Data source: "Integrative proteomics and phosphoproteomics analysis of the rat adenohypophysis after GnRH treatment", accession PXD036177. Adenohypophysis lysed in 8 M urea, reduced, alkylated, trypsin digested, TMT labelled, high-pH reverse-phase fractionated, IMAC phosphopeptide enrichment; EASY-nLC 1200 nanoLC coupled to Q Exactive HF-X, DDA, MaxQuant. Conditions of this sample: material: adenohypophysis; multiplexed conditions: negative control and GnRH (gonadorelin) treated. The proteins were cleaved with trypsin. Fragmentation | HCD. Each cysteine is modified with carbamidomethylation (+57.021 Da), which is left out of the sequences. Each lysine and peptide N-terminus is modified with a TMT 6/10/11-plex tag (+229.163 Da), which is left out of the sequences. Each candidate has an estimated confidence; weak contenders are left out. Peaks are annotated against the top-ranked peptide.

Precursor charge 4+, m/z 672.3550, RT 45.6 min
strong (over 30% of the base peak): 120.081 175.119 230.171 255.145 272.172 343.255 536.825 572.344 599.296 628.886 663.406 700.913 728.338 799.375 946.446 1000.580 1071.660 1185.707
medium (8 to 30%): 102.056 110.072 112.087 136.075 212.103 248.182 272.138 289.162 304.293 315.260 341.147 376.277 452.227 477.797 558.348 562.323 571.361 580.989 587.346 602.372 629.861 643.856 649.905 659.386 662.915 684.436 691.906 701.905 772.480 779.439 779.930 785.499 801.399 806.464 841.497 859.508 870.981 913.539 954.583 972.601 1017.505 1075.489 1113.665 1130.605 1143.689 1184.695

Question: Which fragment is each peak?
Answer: 175.119 -> y(1)+ +R; 289.162 -> y(2)+ +N; 452.227 -> y(3)+ +Y; 599.296 -> y(4)+ +F; 728.338 -> y(5)+ +E; 799.375 -> y(6)+ +A; 946.446 -> y(7)+ +F; 1075.489 -> y(8)+ +E; 536.825 -> b(5)++; 1143.689 -> b(6)+ +A; 572.344 -> b(6)++; 628.886 -> b(7)++ +I; 700.913 -> b(9)++ +SG; 806.464 -> b(11)++ +PN; 870.981 -> b(12)++ +E; 272.138 -> y(2)-NH3+; 691.906 -> b(9)-H2O++; 212.103 -> int(PN); 341.147 -> int(PNE); 102.056 -> imm E; 112.087 -> imm R-NH3; 120.081 -> imm F; 136.075 -> imm Y; 230.171 -> tag ion

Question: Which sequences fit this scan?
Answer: KEELNAISGPNEFAEFYNR
Estimated probability: 99%

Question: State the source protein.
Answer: Splicing factor 3a, subunit 3 (Sf3a3, Q4KLI7), residues 69 to 87 (other genes whose proteins hold it: 1).

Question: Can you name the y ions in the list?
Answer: y1, y2, y3, y4, y5, y6, y7 and y8.

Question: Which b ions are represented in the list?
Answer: b5, b6, b7, b9, b11 and b12.